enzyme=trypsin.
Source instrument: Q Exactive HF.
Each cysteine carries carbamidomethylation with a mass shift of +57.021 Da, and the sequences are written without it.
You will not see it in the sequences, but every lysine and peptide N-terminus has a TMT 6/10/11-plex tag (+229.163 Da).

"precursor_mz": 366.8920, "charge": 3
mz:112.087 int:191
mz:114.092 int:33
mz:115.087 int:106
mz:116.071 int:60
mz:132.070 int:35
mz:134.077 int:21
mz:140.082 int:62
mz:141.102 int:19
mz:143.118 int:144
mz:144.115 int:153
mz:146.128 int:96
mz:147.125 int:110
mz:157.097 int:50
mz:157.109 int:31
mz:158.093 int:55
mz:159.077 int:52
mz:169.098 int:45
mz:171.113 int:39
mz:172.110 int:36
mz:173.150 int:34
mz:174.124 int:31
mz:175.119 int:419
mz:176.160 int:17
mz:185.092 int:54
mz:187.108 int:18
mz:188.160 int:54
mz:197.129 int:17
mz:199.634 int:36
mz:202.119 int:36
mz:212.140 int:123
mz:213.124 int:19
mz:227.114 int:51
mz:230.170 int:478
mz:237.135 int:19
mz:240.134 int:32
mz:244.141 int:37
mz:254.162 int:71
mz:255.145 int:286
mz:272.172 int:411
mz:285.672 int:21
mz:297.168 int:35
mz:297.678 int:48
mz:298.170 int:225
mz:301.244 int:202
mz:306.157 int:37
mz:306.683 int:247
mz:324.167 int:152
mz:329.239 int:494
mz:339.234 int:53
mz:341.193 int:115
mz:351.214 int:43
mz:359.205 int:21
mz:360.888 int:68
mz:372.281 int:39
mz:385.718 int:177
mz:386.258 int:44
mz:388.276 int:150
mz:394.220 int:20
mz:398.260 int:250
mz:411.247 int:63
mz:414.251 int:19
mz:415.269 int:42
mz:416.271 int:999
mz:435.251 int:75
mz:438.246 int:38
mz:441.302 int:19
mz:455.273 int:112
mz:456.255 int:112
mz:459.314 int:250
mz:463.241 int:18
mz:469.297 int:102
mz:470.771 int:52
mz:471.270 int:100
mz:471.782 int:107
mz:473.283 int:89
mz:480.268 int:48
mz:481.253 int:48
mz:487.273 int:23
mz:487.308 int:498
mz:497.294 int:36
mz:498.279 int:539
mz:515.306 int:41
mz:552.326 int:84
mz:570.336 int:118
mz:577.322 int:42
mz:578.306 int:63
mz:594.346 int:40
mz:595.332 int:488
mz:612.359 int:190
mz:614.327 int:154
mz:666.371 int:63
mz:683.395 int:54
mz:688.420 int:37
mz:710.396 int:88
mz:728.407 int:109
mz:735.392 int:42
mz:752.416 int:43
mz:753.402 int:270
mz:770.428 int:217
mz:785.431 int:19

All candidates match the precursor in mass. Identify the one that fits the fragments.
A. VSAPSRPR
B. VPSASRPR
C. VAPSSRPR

Candidate A.

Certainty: almost certain
Fragment annotation: 416.271 is b2; 498.279 is y4-NH3; 487.308 is b3; 329.239 is b1; 595.332 is y5-NH3; 230.170 is intact tag; 175.119 is y1; 272.172 is y2; 255.145 is y2-NH3; 753.402 is y7-NH3; 459.314 is a3; 398.260 is b2-H2O; 306.683 is y5++; 298.170 is y5-NH3++; 770.428 is y7; 301.244 is a1; 112.087 is imm(R-NH3); 612.359 is y5; 385.718 is y7++; 388.276 is a2; 341.193 is int PSR; 469.297 is b3-H2O; 254.162 is y2-H2O; 360.888 is parent-H2O+++; 411.247 is y3-NH3; 666.371 is y6-NH3; 158.093 is y1-NH3; 185.092 is int PS; 683.395 is y6; 159.077 is int SA; 157.097 is int PS-CO; 297.678 is y5-H2O++; 169.098 is int AP; 752.416 is y7-H2O; 515.306 is y4; 594.346 is y5-H2O; 438.246 is int PSRP; 244.141 is int SR; 497.294 is y4-H2O; 157.109 is y1-H2O; 141.102 is int AP-CO; 414.251 is b6++